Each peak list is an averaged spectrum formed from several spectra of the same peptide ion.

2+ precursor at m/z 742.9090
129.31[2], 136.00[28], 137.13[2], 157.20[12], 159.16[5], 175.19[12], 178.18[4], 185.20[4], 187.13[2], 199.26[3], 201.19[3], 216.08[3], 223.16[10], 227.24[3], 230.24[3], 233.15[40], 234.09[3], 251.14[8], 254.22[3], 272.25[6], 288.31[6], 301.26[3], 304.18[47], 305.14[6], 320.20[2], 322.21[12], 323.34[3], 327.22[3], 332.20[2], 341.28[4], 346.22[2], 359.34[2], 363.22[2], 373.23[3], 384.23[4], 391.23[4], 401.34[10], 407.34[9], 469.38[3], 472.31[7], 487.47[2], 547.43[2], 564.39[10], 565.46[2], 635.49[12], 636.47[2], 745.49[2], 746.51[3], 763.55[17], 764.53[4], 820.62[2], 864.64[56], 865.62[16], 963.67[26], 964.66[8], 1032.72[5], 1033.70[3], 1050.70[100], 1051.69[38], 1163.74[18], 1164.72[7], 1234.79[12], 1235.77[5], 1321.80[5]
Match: YSAISVTQAYLLR (very strong, 99%)
Calculated mass: 1483.8035 Da | Backbone bonds with an ion: 12 of 12 | Order taken from the database: none
Ions assigned: y9 1050.70; y7 864.64; b3-H2O 304.18; b2-H2O 233.15; y9 M+1 1051.69; y8 963.67; y10 1163.74; y6 763.55; y7 M+1 865.62; y1 175.19; y5 635.49; y11 1234.79; b3 322.21; y1-H2O 157.20; a2 223.16; y4 564.39; y3 401.34; a4 407.34; b2 251.14; y8 M+1 964.66; y10 M+1 1164.72; y2 288.31; y9-H2O 1032.72; y11 M+1 1235.77; y12 1321.80; y6 M+1 764.53; y6-NH3 746.51; y4-NH3 547.43; y4 M+1 565.46; y5 M+1 636.47; y6-H2O 745.49

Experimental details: The sample material stems from Zea mays. The experiment used HCD for fragmentation. Expect fragment mass errors of up to 0.5 m/z.